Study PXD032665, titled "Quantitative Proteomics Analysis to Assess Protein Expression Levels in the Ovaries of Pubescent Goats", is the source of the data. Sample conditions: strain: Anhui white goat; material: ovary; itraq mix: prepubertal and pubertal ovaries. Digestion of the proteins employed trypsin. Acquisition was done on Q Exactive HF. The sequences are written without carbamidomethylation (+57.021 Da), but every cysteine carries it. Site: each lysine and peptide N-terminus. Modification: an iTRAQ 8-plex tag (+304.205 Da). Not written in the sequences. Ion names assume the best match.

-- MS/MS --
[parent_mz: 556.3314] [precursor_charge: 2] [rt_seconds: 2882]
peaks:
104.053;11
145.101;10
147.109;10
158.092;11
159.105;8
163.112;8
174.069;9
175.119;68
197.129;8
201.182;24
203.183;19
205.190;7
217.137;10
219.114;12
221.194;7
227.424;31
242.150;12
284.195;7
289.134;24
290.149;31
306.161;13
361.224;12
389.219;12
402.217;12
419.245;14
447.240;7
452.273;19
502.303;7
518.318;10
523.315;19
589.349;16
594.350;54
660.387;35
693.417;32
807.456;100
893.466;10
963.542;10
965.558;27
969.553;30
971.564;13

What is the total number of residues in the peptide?
Peptide length = 7 residues.

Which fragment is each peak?
104.053 M immonium | 158.092 y1-NH3 | 175.119 y1 | 242.150 int. AAV | 284.195 int. AVI | 289.134 y2-NH3 | 306.161 y2 | 402.217 y3-NH3 | 419.245 y3 | 452.273 b1 | 518.318 y4 | 523.315 b2 | 589.349 y5 | 594.350 b3 | 660.387 y6 | 693.417 b4

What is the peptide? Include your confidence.
FAAVIMR, probability 99%

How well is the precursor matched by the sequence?
Expected m/z 556.3336; deviation -3.9 ppm.

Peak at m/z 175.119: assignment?
The ion y1 gives the peak at m/z 175.119; it corresponds to the last residue (R), charge 1+.

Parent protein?
TATA-box binding protein like 2 (TBPL2, A0A452G9P7), residues 216 to 222 (other genes whose proteins hold it: 5).